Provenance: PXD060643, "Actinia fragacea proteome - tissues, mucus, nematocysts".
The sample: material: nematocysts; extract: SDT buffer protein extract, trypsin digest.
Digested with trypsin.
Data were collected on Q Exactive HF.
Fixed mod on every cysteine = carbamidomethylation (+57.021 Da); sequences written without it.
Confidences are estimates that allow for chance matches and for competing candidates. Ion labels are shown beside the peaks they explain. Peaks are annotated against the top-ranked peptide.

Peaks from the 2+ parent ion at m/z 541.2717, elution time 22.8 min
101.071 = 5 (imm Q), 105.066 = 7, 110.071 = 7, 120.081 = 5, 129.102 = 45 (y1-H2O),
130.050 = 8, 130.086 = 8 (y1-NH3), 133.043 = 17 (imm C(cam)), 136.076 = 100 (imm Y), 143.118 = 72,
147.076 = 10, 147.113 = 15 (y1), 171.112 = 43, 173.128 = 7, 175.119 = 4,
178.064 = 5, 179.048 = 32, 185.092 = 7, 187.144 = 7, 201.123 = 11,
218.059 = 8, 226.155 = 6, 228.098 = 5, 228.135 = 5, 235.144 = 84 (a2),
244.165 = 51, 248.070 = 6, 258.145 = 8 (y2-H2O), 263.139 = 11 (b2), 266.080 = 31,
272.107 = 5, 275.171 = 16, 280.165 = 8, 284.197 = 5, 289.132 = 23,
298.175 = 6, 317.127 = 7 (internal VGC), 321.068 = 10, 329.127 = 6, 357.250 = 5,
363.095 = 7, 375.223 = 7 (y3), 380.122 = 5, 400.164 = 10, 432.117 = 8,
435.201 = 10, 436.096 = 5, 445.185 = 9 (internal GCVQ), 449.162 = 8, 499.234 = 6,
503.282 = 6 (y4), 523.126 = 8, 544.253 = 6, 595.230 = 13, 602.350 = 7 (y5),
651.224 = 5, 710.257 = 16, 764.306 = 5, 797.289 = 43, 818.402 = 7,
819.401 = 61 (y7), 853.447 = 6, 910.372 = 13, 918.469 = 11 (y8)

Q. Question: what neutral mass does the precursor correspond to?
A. 1080.529 Da, calculated as (m/z − 1.00728) × 2.

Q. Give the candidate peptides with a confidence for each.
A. YVGCVQVEK
Probability correct: 0.99

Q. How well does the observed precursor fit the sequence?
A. The error is +1.4 ppm relative to the theoretical m/z of 541.2710.